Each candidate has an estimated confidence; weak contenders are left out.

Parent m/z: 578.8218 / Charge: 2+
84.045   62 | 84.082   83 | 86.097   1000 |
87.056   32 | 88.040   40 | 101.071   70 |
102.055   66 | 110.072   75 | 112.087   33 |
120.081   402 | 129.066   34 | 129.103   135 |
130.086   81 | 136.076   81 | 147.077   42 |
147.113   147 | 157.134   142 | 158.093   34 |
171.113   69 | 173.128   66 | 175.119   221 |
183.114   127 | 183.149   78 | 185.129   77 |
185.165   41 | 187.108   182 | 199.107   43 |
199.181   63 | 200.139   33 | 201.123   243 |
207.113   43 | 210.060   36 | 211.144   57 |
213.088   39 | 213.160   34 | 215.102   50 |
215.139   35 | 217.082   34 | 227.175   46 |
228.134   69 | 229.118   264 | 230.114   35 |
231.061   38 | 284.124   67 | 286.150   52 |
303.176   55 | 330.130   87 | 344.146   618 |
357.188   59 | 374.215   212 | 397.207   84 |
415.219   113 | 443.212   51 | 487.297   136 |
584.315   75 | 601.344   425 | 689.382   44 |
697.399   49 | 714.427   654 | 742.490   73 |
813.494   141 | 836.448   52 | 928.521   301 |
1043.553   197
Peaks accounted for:
175.119 y1 +R
303.176 y2 +Q
374.215 y3 +A
487.297 y4 +L
601.344 y5 +N
714.427 y6 +L
813.494 y7 +V
928.521 y8 +D
1043.553 y9 +D
229.118 b2 +LD
344.146 b3 +D
443.212 b4 +V
158.093 y1-NH3
286.150 y2-NH3
357.188 y3-NH3
584.315 y5-NH3
697.399 y6-NH3
836.448 b8-H2O
201.123 a2
415.219 a4
157.134 internal-LA-CO
185.129 internal-LA
185.165 internal-VL-CO
187.108 internal-DV-CO
200.139 internal-LN-CO
213.160 internal-VL
215.102 internal-DV
228.134 internal-LN
231.061 internal-DD
330.130 internal-DDV
84.045 imm(Q-NH3)
86.097 imm(L/I)
87.056 imm(N)
88.040 imm(D)
101.071 imm(Q)
112.087 imm(R-NH3)
Best candidate: LDDVLNLAQR
Conf.: very high
Lower-ranked matches: none
PTMs: none
Formula: C49H85N15O17
Error: +3.7 ppm
Intensity explained: 73%
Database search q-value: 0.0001
Observed mass: 1155.629 Da

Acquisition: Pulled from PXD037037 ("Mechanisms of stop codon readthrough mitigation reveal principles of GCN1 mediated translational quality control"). The study covers Caenorhabditis elegans and Homo sapiens. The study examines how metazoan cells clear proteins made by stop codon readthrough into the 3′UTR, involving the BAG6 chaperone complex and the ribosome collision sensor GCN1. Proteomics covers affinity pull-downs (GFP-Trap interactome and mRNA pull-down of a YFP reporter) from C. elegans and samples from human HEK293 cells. Enzyme used for proteolysis: trypsin. Fragmentation: HCD; instrument: Q Exactive HF.